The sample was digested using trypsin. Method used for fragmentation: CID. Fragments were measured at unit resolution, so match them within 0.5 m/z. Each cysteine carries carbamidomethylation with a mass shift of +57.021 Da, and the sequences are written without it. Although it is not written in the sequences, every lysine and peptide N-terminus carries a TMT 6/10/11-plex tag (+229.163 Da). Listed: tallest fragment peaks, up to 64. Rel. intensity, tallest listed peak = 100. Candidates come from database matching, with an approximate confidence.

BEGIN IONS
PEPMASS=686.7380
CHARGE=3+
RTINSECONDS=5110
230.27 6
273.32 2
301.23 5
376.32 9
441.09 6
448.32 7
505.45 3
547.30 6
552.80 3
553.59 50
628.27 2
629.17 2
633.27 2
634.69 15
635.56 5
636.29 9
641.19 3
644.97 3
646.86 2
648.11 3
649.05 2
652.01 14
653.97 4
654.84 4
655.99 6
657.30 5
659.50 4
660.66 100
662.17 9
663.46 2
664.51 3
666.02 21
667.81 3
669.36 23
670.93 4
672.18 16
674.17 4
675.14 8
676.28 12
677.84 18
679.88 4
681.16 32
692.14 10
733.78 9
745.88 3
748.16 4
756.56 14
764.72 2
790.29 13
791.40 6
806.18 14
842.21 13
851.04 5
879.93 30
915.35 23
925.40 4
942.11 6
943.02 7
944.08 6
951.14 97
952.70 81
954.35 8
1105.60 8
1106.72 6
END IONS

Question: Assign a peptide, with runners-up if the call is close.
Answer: AFVENYPQFKK
Confidence: 99%

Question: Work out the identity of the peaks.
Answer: 553.59 (y5++) | 879.93 (y10++) | 634.69 (y6++) | 756.56 (y8++) | 806.18 (y9++) | 790.29 (b5) | 842.21 (b10++) | 676.28 (b4) | 692.14 (y7++) | 376.32 (y1) | 1105.60 (y5) | 448.32 (b2) | 547.30 (b3) | 1106.72 (y5 isotope) | 791.40 (b5 isotope) | 301.23 (b1)

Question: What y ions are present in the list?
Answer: y1, y5, y6, y7, y8, y9 and y10.

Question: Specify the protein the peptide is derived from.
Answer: Vacuolar protein sorting-associated protein 45 (Vps45, P97390), residues 313 to 323.

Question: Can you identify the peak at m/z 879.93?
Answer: The ion y10++ gives the peak at m/z 879.93; it corresponds to the last 10 residues (FVENYPQFKK), charge 2+.